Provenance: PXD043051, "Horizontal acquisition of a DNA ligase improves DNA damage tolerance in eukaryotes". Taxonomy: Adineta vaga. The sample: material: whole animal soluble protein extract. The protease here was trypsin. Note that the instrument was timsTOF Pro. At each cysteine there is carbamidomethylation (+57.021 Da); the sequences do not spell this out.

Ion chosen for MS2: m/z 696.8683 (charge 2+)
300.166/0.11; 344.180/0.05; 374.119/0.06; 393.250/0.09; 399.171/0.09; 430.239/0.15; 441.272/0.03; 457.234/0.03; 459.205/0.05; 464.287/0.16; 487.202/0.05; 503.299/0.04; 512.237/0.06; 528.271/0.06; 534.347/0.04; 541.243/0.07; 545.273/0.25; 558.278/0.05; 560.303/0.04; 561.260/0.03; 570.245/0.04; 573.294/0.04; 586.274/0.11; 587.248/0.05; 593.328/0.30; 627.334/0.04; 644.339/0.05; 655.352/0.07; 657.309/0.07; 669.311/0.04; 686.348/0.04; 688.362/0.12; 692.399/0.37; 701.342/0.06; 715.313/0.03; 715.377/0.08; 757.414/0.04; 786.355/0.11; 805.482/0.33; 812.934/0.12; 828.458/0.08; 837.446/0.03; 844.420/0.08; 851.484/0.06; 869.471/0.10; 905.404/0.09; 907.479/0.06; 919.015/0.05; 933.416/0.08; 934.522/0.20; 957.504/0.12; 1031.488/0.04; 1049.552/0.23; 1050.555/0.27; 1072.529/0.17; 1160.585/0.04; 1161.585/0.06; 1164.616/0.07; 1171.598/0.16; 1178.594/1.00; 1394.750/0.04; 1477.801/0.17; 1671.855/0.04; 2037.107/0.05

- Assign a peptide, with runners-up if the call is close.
  1. TIEDELVEAFVK: almost certain

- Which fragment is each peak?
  {"1178.59": "y10", "692.40": "y6", "805.48": "y7", "593.33": "y5", "1050.56": "y9 isotope", "1049.55": "y9", "934.52": "y8", "464.29": "y4", "393.25": "y3", "701.34": "b6", "374.12": "EDE internal", "344.18": "b3", "459.21": "b4", "487.20": "IEDE internal", "570.25": "b5-18", "1160.59": "y10-18"}

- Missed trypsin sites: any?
  No site was missed.

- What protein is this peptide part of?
  Pseudouridylate synthase 1 homolog (EDS130_LOCUS7403, A0A813WBT6, Adineta ricciae), residues 106 to 117 (other genes whose proteins hold it: 11).

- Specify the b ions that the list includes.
  b3, b4 and b6.